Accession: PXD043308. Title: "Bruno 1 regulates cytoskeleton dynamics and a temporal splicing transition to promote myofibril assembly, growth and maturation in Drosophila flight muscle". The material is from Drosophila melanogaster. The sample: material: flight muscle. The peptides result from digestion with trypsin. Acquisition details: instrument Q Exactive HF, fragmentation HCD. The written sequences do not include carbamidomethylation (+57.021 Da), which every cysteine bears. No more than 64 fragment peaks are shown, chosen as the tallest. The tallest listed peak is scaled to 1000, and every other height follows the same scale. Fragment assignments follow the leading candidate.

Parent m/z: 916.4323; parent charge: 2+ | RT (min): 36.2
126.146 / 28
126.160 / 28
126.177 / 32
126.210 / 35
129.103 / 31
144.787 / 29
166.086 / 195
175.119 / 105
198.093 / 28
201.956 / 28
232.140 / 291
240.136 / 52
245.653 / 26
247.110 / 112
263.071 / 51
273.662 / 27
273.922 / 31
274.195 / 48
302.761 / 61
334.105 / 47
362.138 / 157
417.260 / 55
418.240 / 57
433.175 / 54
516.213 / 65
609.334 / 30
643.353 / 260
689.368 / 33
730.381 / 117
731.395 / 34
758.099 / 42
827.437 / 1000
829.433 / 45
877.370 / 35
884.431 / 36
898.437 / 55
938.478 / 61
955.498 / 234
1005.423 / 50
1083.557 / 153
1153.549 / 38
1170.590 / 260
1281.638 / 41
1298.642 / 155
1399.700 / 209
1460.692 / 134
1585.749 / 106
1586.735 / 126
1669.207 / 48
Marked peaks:
175.119 → y1+
232.140 → y2+
418.240 → y4+
643.353 → y6+
730.381 → y7+
827.437 → y8+
955.498 → y9+
1083.557 → y10+
1170.590 → y11+
1298.642 → y12+
1399.700 → y13+
1585.749 → y15+
247.110 → b2+
362.138 → b3+
433.175 → b4+
877.370 → b8+
1005.423 → b9+
938.478 → y9-NH3+
1153.549 → y11-NH3+
516.213 → b5-H2O+
884.431 → precursor-CH4SO++
263.071 → internal M[Oxidation]D
334.105 → internal M[Oxidation]DA
Sequences that fit:
1. VM[Oxidation]DATQSQQPSPQSVGR (high)
PTMs: oxidation on M2 | Mass error: -1.6 ppm | Share of listed intensity explained: 73% | Bond coverage: 13 of 16 | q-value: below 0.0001 | Protein match: Rasputin (rin, Q9NH72) | Position in protein: 2-18 | Species: Drosophila melanogaster | Precursor neutral mass: 1830.850 Da